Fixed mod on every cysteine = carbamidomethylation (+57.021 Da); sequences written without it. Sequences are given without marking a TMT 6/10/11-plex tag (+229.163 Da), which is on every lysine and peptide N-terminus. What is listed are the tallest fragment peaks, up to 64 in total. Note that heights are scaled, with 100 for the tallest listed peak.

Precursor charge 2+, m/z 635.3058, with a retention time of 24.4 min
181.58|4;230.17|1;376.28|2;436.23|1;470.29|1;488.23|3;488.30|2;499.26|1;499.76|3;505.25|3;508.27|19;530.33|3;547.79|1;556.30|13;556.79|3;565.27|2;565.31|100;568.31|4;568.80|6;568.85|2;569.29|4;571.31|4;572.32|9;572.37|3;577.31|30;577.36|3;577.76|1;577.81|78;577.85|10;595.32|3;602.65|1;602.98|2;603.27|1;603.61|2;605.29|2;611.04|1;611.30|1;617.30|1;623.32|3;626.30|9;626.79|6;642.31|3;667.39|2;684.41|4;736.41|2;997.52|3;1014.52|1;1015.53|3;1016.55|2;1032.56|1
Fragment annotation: precursor-H2O++ 626.30, precursor-NH3++ 626.79, b3+ 530.33, y5-H3PO4+ 642.31, y4-H3PO4+ 505.25, b7-H3PO4+ 997.52, b4+ 667.39, b5-H3PO4+ 736.41, b7-H3PO4++ 499.26, cleaved tag 230.17, y3+ 436.23
Proposed sequence: SGRHS[+79.9663]FNR (0.90)
Organism: Plasmodium falciparum
Precursor neutral mass: 1268.597 Da
Order taken from the database: S1-R3, F6-R8

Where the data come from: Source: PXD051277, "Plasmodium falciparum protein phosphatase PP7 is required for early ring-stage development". Source species: Plasmodium falciparum 3D7. Saponin-lysed schizont pellets, urea lysis, LysC/trypsin digestion, TMT10plex labelling and pooling, SMOAC (TiO2 then Fe-NTA) phosphopeptide enrichment, basic reversed-phase fractionation; Orbitrap Eclipse with HCD MS2 or SPS-MS3 acquisition. Recorded for this sample: strain: 3D7 DiCre PP7-HA:loxP; material: schizonts (saponin-lysed parasite pellet); medium: RPMI 1640 with Albumax II in human erythrocytes; extract: SMOAC phosphopeptide enrichment, basic reversed-phase fractionation; tmt channels: vehicle (DMSO) vs rapamycin-induced PP7 disruption, 5 each; fraction: fraction 4. The sample was digested using trypsin. Fragmentation: CID; instrument: Orbitrap Eclipse.